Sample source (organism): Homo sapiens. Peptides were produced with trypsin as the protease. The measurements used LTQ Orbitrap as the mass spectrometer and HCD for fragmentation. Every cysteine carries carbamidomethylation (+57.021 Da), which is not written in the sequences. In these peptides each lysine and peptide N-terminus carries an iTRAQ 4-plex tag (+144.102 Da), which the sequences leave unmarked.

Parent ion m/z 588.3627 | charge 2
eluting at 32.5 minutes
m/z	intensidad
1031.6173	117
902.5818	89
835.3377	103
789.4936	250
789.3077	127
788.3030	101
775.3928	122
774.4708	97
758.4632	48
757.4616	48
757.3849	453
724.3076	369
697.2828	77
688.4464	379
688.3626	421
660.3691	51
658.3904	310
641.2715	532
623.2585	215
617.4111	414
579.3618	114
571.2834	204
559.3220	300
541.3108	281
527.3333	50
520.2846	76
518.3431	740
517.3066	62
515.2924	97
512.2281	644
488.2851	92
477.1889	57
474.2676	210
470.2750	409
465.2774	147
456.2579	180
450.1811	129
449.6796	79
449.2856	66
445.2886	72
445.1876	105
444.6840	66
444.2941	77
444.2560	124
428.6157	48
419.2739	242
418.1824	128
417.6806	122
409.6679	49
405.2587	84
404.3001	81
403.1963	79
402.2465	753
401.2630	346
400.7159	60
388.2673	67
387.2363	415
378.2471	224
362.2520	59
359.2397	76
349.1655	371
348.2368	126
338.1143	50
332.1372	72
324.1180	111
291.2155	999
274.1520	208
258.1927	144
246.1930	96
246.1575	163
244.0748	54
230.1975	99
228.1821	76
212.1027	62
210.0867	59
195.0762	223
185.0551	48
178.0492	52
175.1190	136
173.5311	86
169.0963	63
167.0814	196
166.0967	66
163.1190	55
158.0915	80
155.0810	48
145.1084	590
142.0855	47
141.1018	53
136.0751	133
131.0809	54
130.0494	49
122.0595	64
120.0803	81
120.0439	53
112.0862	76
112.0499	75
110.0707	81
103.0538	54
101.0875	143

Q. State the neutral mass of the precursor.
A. By the relation M = (m/z − 1.00728) × 2, M is 1174.711 Da.

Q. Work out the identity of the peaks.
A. 291.2155: y1 +K | 419.2739: y2 +Q | 518.3431: y3 +V | 617.4111: y4 +V | 688.4464: y5 +A | 789.4936: y6 +T | 902.5818: y7 +L | 274.1520: b1 +E | 387.2363: b2 +L | 488.2851: b3 +T | 559.3220: b4 +A | 658.3904: b5 +V | 757.4616: b6 +V | 401.2630: y2-18 | 402.2465: y2-17 | 470.2750: b3-18 | 541.3108: b4-18 | 246.1575: a1 | 359.2397: a2 | 579.3618: precursor-18^2+ | 145.1084: intact tag

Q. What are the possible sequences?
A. ELTAVVQK, very strong, 99%

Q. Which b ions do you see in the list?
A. b1, b2, b3, b4, b5 and b6.

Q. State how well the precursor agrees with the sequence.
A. Compared with the calculated m/z (588.3655), the error amounts to -4.8 ppm.

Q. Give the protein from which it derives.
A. Small ribosomal subunit protein uS3 (RPS3, P23396), residues 68 to 75.

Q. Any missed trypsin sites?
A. None present.